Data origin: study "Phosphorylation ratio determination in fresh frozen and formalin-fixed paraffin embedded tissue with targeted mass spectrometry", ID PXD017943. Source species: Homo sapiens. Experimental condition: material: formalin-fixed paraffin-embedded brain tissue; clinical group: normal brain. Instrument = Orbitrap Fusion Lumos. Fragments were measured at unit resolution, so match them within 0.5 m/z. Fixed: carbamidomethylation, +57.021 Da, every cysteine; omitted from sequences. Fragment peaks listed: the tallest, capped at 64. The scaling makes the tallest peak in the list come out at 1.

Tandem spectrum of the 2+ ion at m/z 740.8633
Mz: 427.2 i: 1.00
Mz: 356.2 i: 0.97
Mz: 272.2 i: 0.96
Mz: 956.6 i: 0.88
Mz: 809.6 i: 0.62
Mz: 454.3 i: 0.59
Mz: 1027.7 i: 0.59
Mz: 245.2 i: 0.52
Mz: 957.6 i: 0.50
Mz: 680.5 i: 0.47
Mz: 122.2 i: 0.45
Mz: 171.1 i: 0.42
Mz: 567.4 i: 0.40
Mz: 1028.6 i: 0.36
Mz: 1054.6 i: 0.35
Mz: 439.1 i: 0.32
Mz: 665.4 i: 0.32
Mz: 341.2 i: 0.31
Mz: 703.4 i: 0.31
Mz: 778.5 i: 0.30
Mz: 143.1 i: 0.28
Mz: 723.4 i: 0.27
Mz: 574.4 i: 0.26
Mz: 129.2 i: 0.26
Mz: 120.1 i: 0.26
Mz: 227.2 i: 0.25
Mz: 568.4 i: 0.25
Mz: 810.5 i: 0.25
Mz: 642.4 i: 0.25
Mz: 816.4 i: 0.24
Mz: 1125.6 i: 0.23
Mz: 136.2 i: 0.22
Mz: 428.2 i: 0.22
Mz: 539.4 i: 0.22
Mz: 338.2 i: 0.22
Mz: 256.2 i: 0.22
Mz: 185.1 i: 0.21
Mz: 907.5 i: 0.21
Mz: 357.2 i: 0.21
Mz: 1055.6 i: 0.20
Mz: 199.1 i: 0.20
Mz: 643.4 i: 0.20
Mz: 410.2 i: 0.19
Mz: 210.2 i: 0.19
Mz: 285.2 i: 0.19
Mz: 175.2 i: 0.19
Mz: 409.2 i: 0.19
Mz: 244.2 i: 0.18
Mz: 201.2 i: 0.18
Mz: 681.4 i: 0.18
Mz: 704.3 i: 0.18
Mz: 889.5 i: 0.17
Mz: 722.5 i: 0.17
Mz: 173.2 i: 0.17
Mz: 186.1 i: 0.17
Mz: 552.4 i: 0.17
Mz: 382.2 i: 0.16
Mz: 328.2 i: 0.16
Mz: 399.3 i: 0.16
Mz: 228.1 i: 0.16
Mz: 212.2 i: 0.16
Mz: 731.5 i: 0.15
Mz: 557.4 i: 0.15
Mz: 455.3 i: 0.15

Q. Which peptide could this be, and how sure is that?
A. M[+15.9949]VNDGGILLPVT[+79.9663]R
Match probability: 0.99
Runners-up: -

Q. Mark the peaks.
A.
| m/z | ion |
|---|---|
| 356.2 | y2 |
| 454.3 | y4-H3PO4 or y9-H3PO4 2+ |
| 680.5 | y6-H3PO4 |
| 567.4 | y5-H3PO4 |
| 665.4 | y5 |
| 703.4 | b7 |
| 778.5 | y6 |
| 120.1 | a1 |
| 816.4 | b8 |
| 1125.6 | b11 |
| 338.2 | y2-H2O |
| 907.5 | y9-H3PO4 |
| 175.2 | y1 |
| 681.4 | y6-H3PO4 isotope |
| 704.3 | b7 isotope |
| 552.4 | y4 |

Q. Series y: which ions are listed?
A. y1, y2, y4, y5 and y6.